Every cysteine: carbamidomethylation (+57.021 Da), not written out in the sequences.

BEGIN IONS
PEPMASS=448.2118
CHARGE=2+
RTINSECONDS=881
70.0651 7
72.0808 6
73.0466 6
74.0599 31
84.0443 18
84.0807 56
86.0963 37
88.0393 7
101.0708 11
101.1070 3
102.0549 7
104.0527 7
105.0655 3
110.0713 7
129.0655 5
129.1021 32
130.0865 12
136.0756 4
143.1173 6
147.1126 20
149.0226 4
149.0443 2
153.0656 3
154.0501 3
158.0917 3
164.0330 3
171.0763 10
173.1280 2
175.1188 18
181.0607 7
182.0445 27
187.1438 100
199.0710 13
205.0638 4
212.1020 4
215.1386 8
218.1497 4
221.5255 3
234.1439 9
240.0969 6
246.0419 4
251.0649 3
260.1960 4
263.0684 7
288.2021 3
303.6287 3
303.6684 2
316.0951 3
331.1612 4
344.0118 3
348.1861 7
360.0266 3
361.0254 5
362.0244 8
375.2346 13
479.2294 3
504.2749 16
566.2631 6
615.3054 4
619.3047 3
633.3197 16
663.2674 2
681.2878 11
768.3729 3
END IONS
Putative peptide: TLDSMNSK
Chance of being right: 99%
Close rivals: n/a
PTMs: none | Formula: C35H62N10O15S | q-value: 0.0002 | Precursor neutral mass: 894.409 Da | Order not fixed by the main ion series: T1-L2
Annotation:
a1: 74.0599
imm(K-NH3): 84.0807
imm(L/I): 86.0963
imm(D): 88.0393
imm(K): 101.1070
imm(M): 104.0527
y1-H2O: 129.1021
y1-NH3: 130.0865
y1: 147.1126
a2: 187.1438
b2: 215.1386
y2: 234.1439
y3-NH3: 331.1612
y3: 348.1861
y4: 479.2294
y5: 566.2631
y6-H2O: 663.2674
y6: 681.2878

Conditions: Species in the dataset: Caenorhabditis elegans and Homo sapiens. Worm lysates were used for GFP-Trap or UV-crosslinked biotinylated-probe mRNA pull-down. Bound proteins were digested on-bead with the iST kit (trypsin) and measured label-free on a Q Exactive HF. Digestion: trypsin. The instrument was Q Exactive HF, and the fragmentation method was HCD.